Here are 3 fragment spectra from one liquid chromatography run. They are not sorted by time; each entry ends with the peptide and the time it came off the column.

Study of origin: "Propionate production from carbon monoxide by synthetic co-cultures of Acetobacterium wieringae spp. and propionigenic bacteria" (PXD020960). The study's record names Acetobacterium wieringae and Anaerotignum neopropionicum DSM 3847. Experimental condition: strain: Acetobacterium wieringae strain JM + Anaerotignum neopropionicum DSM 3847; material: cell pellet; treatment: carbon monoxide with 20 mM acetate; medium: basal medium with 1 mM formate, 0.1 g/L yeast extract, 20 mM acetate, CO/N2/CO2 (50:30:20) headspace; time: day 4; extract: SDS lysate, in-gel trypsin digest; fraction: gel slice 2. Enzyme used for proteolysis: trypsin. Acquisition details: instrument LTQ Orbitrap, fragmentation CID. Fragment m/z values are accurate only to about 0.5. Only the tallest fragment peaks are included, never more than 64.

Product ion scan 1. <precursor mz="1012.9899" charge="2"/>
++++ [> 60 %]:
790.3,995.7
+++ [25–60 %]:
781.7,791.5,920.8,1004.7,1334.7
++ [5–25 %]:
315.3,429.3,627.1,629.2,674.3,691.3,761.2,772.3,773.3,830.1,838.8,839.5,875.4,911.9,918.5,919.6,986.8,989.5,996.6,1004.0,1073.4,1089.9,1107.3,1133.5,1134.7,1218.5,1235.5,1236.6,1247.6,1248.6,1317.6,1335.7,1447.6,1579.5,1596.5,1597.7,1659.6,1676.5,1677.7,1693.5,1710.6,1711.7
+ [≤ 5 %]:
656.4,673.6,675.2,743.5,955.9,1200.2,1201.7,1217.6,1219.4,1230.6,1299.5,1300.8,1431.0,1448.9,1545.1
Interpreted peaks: {"315.3": "y_3", "429.3": "y_4", "790.3": "y_7", "918.5": "y_8", "1133.5": "y_10", "1247.6": "y_11", "1334.7": "y_12", "1447.6": "y_13", "781.7": "y_14 2+", "838.8": "y_15 2+", "920.8": "y_16 2+", "955.9": "y_17 2+", "691.3": "b_6", "1235.5": "b_11", "773.3": "y_7-NH3", "1230.6": "y_11-NH3", "1317.6": "y_12-NH3", "830.1": "y_15-H2O 2+", "674.3": "b_6-NH3", "761.2": "b_7-NH3", "875.4": "b_8-NH3", "1217.6": "b_11-H2O", "1218.5": "b_11-NH3", "772.3": "y_7-H2O or y_14-H2O 2+", "1004.0": "parent-H2O 2+", "675.2": "b_6-NH3 13C", "919.6": "y_8 13C", "1134.7": "y_10 13C", "1219.4": "b_11-NH3 13C", "1236.6": "b_11 13C", "1248.6": "y_11 13C", "1335.7": "y_12 13C"}
Putative peptide: NAYDNLSNNTKPTYNPAK
Assignment confidence: 99%
Eluted at 17.2 min

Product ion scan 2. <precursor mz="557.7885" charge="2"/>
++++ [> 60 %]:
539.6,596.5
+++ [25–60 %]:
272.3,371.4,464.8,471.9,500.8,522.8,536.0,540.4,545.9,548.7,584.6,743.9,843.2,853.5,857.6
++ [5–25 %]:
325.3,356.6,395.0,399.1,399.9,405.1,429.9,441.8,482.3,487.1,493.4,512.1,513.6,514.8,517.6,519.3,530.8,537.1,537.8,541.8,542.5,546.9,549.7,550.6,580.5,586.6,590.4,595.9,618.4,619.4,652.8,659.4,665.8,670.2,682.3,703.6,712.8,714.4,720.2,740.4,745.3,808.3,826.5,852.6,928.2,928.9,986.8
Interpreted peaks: {"272.3": "y_2", "371.4": "y_3", "596.5": "y_6", "857.6": "y_8", "464.8": "y_9 2+", "519.3": "b_5", "843.2": "b_9", "826.5": "b_9-NH3", "548.7": "parent-H2O 2+"}
Putative peptide: SVANM(+15.99)PGAVPR
Assignment confidence: 99%
Eluted at 12.2 min

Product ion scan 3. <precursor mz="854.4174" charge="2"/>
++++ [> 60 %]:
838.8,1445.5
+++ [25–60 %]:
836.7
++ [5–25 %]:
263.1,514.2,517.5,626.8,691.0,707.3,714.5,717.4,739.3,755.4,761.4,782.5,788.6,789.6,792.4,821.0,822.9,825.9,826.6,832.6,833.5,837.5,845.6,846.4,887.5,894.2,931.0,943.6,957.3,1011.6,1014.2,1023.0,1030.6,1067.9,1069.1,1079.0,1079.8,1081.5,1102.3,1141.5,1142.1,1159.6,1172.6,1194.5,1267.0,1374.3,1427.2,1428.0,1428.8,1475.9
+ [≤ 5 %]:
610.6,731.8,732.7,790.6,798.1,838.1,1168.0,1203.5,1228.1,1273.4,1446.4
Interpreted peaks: {"263.1": "y_2", "707.3": "y_7", "821.0": "y_8", "1081.5": "y_10", "1194.5": "y_11", "514.2": "b_5", "887.5": "b_8", "1102.3": "b_10", "1159.6": "b_11", "1273.4": "b_12", "1445.5": "b_14", "1141.5": "b_11-H2O", "1428.8": "b_14-NH3", "845.6": "parent-H2O 2+", "1446.4": "b_14 13C"}
Putative peptide: DGIDIIM(+15.99)LNTGNTAPF
Assignment confidence: 99%
Eluted at 46.4 min